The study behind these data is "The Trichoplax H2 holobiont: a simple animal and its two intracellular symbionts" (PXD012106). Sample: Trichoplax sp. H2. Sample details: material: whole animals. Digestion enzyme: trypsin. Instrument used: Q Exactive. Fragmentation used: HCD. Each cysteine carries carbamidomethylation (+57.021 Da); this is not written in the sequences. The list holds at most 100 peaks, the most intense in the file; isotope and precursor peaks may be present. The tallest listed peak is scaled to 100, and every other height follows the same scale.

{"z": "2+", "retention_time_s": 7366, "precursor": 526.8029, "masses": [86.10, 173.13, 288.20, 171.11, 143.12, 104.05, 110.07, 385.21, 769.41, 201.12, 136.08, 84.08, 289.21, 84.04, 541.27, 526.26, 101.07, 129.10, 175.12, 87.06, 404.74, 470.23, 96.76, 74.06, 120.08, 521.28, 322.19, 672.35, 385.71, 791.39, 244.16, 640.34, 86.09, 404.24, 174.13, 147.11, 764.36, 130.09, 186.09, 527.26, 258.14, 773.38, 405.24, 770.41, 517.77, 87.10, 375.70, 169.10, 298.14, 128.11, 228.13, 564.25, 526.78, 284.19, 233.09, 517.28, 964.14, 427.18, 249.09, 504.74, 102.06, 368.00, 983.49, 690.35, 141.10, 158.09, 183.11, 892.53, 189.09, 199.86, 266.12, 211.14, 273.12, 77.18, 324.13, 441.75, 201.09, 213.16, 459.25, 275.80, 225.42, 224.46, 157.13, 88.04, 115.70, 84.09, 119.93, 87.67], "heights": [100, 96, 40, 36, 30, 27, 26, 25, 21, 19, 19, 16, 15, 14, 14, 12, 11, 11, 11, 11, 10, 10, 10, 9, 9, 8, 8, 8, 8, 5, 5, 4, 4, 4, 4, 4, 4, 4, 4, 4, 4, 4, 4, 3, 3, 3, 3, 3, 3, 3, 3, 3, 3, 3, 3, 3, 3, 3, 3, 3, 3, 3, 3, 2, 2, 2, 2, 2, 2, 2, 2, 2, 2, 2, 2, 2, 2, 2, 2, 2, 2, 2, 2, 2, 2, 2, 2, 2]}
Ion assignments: 147.11 y1 | 244.16 y2 | 672.35 y6 | 769.41 y7 | 385.21 y7++ | 441.75 y8++ | 171.11 b2 | 284.19 b3 | 129.10 y1-H2O | 130.09 y1-NH3 | 143.12 a2 | 298.14 PAE internal | 427.18 PAEE internal | 84.04 immonium E-H2O | 84.08 immonium K-NH3 | 86.10 immonium L/I | 102.06 immonium E | 87.10 immonium L/I isotope | 385.71 y7++ isotope | 770.41 y7 isotope
Call: AVLPAEEVPK
Assignment confidence: probable, 95%
Elemental formula: C48H81N11O15
Precursor mass error: -0.1 ppm
Intensity explained: 38%
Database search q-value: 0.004
Neutral mass: 1051.591 Da
Order not fixed by the main ion series: A1-V2, A5-V8
Likely interfering peptide: SLAIHPDGVTMASGQVAGHEK/4 at m/z 527.02, with 201.12 b2 | 470.23 y4 | 541.27 y5 | 640.34 y6 | 983.49 y10